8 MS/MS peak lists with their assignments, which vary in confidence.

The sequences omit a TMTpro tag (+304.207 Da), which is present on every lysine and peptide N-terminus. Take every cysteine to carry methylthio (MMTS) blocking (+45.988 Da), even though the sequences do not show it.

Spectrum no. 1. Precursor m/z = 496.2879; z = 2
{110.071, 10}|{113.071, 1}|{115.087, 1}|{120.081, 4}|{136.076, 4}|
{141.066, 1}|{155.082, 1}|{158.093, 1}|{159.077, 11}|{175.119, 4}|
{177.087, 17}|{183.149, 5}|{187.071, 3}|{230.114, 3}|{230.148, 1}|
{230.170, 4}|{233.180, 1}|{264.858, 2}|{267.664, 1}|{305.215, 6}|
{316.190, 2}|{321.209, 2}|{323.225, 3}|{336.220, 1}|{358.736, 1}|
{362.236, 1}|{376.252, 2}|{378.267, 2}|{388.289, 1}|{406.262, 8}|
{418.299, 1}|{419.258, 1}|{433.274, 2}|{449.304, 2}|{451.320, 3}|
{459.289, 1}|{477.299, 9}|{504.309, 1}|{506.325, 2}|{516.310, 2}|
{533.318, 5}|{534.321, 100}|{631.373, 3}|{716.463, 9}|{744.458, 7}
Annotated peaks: [(177.087, "y2"), (406.262, "b1"), (477.299, "b2"), (534.321, "b3"), (631.373, "b4"), (744.458, "b5"), (159.077, "y2-H2O"), (230.114, "y3-H2O"), (459.289, "b2-H2O"), (516.310, "b3-H2O"), (378.267, "a1"), (449.304, "a2"), (506.325, "a3"), (716.463, "a5"), (155.082, "int. GP"), (305.215, "whole tag")]
Match: TAGPIASA (prob. 99%)

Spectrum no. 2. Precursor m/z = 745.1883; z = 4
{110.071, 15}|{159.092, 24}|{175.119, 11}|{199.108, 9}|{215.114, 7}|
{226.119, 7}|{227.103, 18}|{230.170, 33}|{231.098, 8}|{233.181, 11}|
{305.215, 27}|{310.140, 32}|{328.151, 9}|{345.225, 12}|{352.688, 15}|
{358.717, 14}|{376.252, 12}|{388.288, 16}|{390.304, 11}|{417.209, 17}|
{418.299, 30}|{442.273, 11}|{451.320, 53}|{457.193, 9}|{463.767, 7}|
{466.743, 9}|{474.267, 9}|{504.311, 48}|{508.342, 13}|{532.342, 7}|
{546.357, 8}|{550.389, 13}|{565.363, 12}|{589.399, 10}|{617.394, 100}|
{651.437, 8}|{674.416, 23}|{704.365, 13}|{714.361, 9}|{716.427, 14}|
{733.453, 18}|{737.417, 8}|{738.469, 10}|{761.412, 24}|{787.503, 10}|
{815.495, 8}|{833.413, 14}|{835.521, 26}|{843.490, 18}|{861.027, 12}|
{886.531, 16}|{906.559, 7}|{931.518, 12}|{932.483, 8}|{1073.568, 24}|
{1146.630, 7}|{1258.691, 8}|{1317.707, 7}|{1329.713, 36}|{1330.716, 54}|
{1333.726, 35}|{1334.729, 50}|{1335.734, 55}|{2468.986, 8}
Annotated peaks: [(451.320, "y1"), (550.389, "y2"), (651.437, "y3"), (738.469, "y4"), (835.521, "y5"), (906.559, "y6"), (861.027, "y11++"), (376.252, "b1"), (504.311, "b2"), (617.394, "b3"), (843.490, "b5"), (589.399, "a3"), (815.495, "a5"), (310.140, "int. PET-H2O"), (328.151, "int. PET"), (457.193, "int. PETE"), (716.427, "int. PAKD"), (886.531, "int. PAKDVA"), (305.215, "whole tag")]
Match: AQLPETEIAPAKDVAPSTVK (prob. 99%)

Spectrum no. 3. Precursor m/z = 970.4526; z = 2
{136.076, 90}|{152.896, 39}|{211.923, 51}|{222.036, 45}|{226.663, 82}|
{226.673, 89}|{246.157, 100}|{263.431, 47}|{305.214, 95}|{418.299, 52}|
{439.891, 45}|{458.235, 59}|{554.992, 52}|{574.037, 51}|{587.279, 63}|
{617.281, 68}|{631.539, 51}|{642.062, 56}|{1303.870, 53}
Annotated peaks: [(246.157, "y2"), (458.235, "y4"), (587.279, "y5"), (418.299, "b1"), (305.214, "whole tag")]
Match: LCENLDSLDEPDAR (prob. 90%)

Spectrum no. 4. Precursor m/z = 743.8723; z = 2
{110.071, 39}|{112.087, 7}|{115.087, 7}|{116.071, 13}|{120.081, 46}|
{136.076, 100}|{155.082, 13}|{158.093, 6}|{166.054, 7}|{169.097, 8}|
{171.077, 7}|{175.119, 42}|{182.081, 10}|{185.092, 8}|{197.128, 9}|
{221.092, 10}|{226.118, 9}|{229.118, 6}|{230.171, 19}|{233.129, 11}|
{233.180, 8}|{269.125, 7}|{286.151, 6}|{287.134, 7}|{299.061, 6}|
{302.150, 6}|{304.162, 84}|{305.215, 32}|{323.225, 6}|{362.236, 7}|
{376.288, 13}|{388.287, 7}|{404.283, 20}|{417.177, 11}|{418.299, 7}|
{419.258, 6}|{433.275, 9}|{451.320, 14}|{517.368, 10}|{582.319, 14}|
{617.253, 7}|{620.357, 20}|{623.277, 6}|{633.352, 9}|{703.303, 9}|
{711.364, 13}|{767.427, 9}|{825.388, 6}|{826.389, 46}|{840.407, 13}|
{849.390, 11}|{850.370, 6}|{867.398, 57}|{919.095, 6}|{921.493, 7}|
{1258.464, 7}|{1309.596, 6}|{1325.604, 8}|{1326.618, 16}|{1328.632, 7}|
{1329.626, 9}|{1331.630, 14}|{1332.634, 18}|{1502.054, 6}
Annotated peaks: [(175.119, "y1"), (304.162, "y2"), (623.277, "y5"), (867.398, "y7"), (404.283, "b1"), (620.357, "b3"), (767.427, "b4"), (921.493, "b6"), (158.093, "y1-NH3"), (286.151, "y2-H2O"), (287.134, "y2-NH3"), (703.303, "y6-NH3"), (849.390, "y7-H2O"), (850.370, "y7-NH3"), (376.288, "a1"), (302.150, "int. FPG"), (417.177, "int. DFPG"), (112.087, "imm. R-NH3"), (120.081, "imm. F"), (305.215, "whole tag")]
Match: VTDFPGFDER (prob. 99%)

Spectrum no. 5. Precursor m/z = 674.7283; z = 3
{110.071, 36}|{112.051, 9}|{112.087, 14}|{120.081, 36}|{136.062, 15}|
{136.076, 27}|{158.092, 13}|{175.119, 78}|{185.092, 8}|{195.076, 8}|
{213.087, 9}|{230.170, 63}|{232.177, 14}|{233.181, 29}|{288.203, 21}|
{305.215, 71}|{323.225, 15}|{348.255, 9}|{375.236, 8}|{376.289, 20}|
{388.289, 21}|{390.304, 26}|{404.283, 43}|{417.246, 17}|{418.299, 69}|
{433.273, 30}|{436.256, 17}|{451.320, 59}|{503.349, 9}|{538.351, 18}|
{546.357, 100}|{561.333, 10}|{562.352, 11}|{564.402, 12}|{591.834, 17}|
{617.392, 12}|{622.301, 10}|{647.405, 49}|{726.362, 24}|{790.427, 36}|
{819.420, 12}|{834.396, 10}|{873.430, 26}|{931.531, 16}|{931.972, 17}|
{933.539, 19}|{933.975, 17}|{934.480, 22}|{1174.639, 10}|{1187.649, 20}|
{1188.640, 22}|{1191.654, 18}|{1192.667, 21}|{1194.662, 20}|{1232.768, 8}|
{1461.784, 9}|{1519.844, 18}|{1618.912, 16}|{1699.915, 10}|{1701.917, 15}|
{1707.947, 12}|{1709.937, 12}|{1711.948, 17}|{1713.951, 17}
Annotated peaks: [(175.119, "y1"), (1232.768, "y8"), (1519.844, "y11"), (1618.912, "y12"), (404.283, "b1"), (503.349, "b2"), (790.427, "b5"), (158.092, "y1-NH3"), (376.289, "a1"), (112.087, "imm. R-NH3"), (305.215, "whole tag")]
Match: VVGDDLTVTNPKR (prob. 45%)

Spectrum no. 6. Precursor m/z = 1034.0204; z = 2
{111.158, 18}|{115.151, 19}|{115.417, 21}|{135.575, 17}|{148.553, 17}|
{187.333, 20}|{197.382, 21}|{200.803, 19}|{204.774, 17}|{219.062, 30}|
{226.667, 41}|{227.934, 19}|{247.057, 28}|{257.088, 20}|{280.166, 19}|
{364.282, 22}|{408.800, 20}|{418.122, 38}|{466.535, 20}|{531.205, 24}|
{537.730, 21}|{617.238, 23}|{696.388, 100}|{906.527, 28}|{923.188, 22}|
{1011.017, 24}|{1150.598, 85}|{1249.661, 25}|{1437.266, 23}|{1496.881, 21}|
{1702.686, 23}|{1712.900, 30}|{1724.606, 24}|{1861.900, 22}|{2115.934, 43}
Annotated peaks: [(696.388, "b3"), (906.527, "b5"), (1150.598, "b7"), (1249.661, "b8"), (1861.900, "b14-NH3"), (418.122, "int. PCGN"), (531.205, "int. PCGNI")]
Match: YVEPIEDVPCGNIVGL (prob. 70%)

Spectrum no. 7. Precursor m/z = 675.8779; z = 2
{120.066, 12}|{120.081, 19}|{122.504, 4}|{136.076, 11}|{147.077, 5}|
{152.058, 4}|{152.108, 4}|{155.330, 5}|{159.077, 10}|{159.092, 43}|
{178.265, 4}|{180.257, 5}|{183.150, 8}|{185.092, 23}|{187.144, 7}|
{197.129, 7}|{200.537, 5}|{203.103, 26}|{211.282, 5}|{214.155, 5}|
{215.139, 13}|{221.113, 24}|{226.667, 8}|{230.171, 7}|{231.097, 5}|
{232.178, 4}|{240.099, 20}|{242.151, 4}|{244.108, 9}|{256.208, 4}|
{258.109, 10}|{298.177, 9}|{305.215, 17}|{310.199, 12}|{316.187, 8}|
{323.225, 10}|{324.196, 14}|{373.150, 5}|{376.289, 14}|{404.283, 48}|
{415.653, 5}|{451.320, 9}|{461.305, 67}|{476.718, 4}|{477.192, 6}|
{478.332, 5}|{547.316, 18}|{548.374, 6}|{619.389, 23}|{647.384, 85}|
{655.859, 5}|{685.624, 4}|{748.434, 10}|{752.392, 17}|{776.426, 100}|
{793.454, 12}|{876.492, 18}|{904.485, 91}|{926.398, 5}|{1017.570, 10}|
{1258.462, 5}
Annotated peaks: [(120.066, "y1"), (221.113, "y2"), (404.283, "b1"), (461.305, "b2"), (647.384, "b3"), (776.426, "b4"), (904.485, "b5"), (1017.570, "b6"), (203.103, "y2-H2O"), (316.187, "y3-H2O"), (376.289, "a1"), (619.389, "a3"), (748.434, "a4"), (876.492, "a5"), (187.144, "int. LT-CO"), (197.129, "int. LT-H2O"), (214.155, "int. QL-CO"), (215.139, "int. LT"), (240.099, "int. EQ-H2O"), (242.151, "int. QL"), (244.108, "int. GW"), (258.109, "int. EQ"), (373.150, "int. GWE"), (159.092, "imm. W"), (305.215, "whole tag")]
Match: VGWEQLLTT (prob. 99%)

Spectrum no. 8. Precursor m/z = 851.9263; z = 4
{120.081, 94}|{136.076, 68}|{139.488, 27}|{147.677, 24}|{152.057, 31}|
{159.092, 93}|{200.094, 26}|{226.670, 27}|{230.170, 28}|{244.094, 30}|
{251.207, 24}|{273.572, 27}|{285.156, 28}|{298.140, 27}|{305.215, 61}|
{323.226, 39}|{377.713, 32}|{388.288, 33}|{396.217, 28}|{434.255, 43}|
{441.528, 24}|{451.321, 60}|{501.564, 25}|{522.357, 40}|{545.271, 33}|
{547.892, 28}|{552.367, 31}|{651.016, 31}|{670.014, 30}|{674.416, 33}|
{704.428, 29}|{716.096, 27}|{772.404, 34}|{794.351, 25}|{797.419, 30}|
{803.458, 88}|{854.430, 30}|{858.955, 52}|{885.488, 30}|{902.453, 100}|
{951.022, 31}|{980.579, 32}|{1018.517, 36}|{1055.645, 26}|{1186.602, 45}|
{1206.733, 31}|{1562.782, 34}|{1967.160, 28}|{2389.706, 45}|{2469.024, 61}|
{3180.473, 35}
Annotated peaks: [(451.321, "y1"), (522.357, "y2"), (772.404, "y4"), (885.488, "y5"), (377.713, "b5++"), (434.255, "b6++"), (980.579, "b7"), (120.081, "imm. F"), (305.215, "whole tag")]
Match: HTGPGILSM[Oxidation]ANAGPNTNGSQFFICTAK (prob. 90%)

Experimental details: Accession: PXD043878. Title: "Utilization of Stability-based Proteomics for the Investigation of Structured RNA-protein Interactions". Species sampled: Homo sapiens. LNCaP nuclear lysates treated with RNA ligands; SPROX, TPP or triple helix pulldown; iFASP digestion, TMT 16-plex labelling, offline C18 cleanup; LC-MS/MS on Orbitrap Exploris 480. Experimental condition: strain: LNCaP; material: nuclear lysate. The proteins underwent trypsin digestion. For these measurements the instrument was Orbitrap Exploris 480 and fragmentation was done by HCD.